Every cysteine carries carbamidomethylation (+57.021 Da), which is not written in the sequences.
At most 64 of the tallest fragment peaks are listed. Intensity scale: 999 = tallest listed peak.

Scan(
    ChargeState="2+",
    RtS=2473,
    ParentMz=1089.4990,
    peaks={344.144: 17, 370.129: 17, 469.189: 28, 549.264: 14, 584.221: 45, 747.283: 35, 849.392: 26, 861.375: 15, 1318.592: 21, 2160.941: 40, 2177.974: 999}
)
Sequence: [Gln->pyro-Glu]-QEEVDYLAQNGVHYSWEK - 90%
Elemental formula: C98H136N24O33 | Calculated mass: 2176.9702 Da | Error: +6.1 ppm | Explained intensity: 94% | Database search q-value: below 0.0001 | Protein: argininosuccinate synthase (SAMN05444388_104145, A0A1M5MEG3) | Taxon: Flavobacterium johnsoniae
Peak labels: 370.129 (b3); 469.189 (b4); 549.264 (y4); 584.221 (b5); 747.283 (b6); 849.392 (y6); 1318.592 (y11); 2177.974 (p)

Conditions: The sample was sourced from Flavobacterium johnsoniae. Protein cleavage by trypsin. Note that the instrument was timsTOF Pro.